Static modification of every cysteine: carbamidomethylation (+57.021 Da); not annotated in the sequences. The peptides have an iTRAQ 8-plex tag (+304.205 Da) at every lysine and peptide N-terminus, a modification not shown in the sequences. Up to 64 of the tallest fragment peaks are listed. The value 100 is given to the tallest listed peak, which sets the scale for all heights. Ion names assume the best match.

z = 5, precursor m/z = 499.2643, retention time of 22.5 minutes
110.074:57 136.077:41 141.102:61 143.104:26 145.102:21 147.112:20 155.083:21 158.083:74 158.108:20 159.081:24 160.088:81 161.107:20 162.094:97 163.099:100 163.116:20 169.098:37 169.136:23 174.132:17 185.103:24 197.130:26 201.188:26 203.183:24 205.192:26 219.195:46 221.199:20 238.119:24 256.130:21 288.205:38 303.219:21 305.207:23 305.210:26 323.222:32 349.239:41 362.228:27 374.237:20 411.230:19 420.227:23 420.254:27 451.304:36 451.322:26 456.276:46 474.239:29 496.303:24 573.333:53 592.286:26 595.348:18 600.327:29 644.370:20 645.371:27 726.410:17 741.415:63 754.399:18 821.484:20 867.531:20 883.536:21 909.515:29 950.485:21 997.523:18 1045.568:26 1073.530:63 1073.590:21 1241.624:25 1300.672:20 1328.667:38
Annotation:
m/z 288.205: y2 +IR
m/z 573.333: y5 +GVE
m/z 644.370: y6 +A
m/z 741.415: y7 +P
m/z 909.515: y9 +PA
m/z 1241.624: b9
m/z 1328.667: b10 +S
m/z 1300.672: a10
m/z 305.210: tag ion
Possible sequences:
1. EEGREPAPASPASPAPAGVEIR - strong
Mods: only the fixed ones
Chemical formula: C100[13C]7H174N31[15N]O36
Matched intensity: 15%
Cleavages seen: 7 of 21
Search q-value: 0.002
Organism: Felis catus
Residues the ladder does not order: E1-A9, P11-S13, P14-A15, G18-E20, I21-R22

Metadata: The analysed material came from Felis catus. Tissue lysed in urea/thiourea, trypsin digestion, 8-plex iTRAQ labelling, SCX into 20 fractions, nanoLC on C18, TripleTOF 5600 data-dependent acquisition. The proteins were cleaved with trypsin. Data were collected on TripleTOF 5600.